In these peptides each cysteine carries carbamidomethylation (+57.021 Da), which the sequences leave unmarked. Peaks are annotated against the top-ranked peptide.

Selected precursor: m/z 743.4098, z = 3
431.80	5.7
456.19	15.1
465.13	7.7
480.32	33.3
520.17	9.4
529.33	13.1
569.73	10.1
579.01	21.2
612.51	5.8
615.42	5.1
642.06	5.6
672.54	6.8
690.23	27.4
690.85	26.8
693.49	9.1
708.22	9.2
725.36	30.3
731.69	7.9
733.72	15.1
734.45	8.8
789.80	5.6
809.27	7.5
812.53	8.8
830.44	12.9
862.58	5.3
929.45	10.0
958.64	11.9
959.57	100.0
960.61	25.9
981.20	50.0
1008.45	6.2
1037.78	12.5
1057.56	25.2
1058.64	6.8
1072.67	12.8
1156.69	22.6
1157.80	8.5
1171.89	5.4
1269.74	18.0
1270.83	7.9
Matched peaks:
mz,ion
612.51,y(5)
725.36,y(6) +I
862.58,y(7) +H
431.80,y(7)²⁺
959.57,y(8) +P
480.32,y(8)²⁺
1072.67,y(9) +I
1171.89,y(10) +V
615.42,b(5)
672.54,b(6) +G
830.44,b(8) +GT
929.45,b(9) +V
465.13,b(9)²⁺
1057.56,b(10) +Q
529.33,b(10)²⁺
1156.69,b(11) +V
579.01,b(11)²⁺
1269.74,b(12) +I
809.27,b(15)²⁺ +PHI
981.20,b(18)²⁺ +TNE
1037.78,b(19)²⁺ +I
812.53,b(8)-H2O
960.61,y(8)+i
1058.64,b(10)+i
1157.80,b(11)+i
1270.83,b(12)+i
Call: R(+10.01)GDYLGGTVQVIPHITNEIK(+8.01) (confident, 99%)
Intensity explained: 74%
Backbone bonds with an ion: 12 of 19
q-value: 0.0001
Species: Staphylococcus aureus
Residues the ladder does not order: R1-L5, G7-T8, T16-E18

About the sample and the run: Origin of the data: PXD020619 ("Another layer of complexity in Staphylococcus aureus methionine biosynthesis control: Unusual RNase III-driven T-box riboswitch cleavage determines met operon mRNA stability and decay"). This one is from Staphylococcus aureus subsp. aureus str. Newman. Conditions of this sample: strain: Newman; material: cells; medium: chemically defined medium without methionine; treatment: methionine addition after methionine deprivation; dose: 10 mM methionine. Proteolysis: trypsin. Fragments were measured at unit resolution, so match them within 0.5 m/z.